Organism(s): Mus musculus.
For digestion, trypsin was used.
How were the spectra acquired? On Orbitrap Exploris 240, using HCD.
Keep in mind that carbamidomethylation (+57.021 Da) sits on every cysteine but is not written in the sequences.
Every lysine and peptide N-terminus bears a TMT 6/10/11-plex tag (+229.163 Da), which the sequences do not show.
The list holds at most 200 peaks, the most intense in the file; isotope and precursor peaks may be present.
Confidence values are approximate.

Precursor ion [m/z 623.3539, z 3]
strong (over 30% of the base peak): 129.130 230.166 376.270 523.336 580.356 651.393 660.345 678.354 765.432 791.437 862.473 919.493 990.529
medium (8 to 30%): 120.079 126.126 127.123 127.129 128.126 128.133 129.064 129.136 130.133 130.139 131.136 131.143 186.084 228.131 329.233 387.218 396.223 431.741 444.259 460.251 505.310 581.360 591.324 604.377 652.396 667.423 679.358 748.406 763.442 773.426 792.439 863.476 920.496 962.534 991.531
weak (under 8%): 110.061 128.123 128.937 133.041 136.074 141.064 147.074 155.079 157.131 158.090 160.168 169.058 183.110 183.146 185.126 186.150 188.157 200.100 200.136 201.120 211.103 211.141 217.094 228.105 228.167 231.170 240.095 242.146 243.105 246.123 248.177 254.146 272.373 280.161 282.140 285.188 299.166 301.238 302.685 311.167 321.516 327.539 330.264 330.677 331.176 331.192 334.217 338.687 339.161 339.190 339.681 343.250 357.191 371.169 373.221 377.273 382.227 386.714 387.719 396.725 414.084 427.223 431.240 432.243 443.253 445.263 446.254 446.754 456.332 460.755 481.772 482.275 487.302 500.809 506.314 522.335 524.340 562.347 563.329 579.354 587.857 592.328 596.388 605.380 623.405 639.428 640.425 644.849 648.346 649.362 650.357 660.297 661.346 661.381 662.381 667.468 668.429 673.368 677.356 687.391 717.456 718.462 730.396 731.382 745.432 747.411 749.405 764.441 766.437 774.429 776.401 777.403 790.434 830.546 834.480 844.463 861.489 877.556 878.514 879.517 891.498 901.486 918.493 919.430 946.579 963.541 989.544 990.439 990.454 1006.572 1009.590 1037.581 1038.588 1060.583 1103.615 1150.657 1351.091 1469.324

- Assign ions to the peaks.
  376.270 (y1 +K); 523.336 (y2 +F); 580.356 (y3 +G); 651.393 (y4 +A); 765.432 (y5 +N); 878.514 (y6 +L); 1006.572 (y8 +GA); 329.233 (b1 +V); 444.259 (b2 +D); 591.324 (b3 +F); 678.354 (b4 +S); 791.437 (b5 +L); 862.473 (b6 +A); 919.493 (b7 +G); 990.529 (b8 +A); 1103.615 (b9 +L); 562.347 (y3-18); 748.406 (y5-17); 861.489 (y6-17); 989.544 (y8-17); 1060.583 (y9-17); 660.345 (b4-18); 773.426 (b5-18); 844.463 (b6-18); 901.486 (b7-18); 301.238 (a1); 563.329 (a3); 650.357 (a4); 763.442 (a5); 834.480 (a6); 891.498 (a7); 962.534 (a8); 129.064 (int. AG); 157.131 (int. LA-28); 158.090 (int. NA-28); 183.110 (int. SL-18); 185.126 (int. LA); 186.084 (int. NA); 200.100 (int. AGA); 200.136 (int. LN-28); 201.120 (int. SL); 228.131 (int. LN); 242.146 (int. LAG); 243.105 (int. NAG); 299.166 (int. ALN); 120.079 (immonium F); 230.166 (whole tag); 126.126 (reporter); 127.123 (reporter); 127.129 (reporter); 128.123 (reporter); 128.126 (reporter); 128.133 (reporter); 129.130 (reporter); 129.136 (reporter); 130.133 (reporter); 130.139 (reporter); 131.136 (reporter); 131.143 (reporter); 231.170 (whole tag iso1); 377.273 (y1 iso1); 445.263 (b2 iso1); 524.340 (y2 iso1); 581.360 (y3 iso1); 592.328 (b3 iso1); 652.396 (y4 iso1); 661.346 (b4-18 iso1); 679.358 (b4 iso1); 749.405 (y5-17 iso1); 764.441 (a5 iso1); 766.437 (y5 iso1); 774.429 (b5-18 iso1); 792.439 (b5 iso1); 863.476 (b6 iso1); 879.517 (y6 iso1); 920.496 (b7 iso1); 963.541 (a8 iso1); 991.531 (b8 iso1)

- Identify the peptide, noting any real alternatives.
  VDFSLAGALNAGFK [secure, 99%]

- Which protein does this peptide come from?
  Glial fibrillary acidic protein (Gfap, P03995), residues 47 to 60.

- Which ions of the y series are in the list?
  y1, y2, y3, y4, y5, y6 and y8.

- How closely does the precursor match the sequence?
  From the calculated m/z, 623.3609, an error of -11.3 ppm follows.